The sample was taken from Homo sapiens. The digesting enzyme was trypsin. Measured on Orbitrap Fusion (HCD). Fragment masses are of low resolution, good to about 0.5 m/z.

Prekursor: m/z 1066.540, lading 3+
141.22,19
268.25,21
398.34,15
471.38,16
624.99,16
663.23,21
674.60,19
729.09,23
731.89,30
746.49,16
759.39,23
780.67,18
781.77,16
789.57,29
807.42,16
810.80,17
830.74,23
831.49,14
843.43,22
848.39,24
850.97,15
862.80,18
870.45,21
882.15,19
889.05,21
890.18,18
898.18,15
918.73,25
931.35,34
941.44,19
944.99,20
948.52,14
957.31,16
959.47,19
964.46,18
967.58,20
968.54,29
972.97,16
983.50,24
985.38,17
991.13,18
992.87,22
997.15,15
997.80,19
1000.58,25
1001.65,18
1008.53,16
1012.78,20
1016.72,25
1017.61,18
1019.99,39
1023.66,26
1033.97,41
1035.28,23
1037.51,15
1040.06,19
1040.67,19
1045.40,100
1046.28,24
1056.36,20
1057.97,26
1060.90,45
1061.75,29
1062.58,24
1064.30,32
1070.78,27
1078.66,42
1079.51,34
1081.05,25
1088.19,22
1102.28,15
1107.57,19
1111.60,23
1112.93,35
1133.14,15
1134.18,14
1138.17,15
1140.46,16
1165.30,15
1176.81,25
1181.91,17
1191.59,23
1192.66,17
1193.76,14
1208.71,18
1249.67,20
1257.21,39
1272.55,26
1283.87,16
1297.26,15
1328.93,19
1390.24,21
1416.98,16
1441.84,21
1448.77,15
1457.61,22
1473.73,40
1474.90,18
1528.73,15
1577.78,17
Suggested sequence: K[Carbamidomethyl]VADALTNAVAHVDDM[Oxidation]PNALSALSDLHAHK
Conf.: moderate, 75%
Alternative assignments: anything else [very low, 25%]
Fragment annotation:
ion	m/z
y7	807.42
y10	1078.66
y11	1191.59
y14	1473.73
y15^2	810.80
y25^2	1328.93
b8	870.45
b9	941.44
b10	1040.67
b11	1111.60
b12^2	624.99
b13^2	674.60
b14^2	731.89
b15	1577.78
b15^2	789.57
b16^2	862.80
b18^2	968.54
b25^2	1297.26
b2-17	268.25
b4 or b9^2	471.38
y28^2 or b28^2	1457.61
y11+i	1192.66
y14+i	1474.90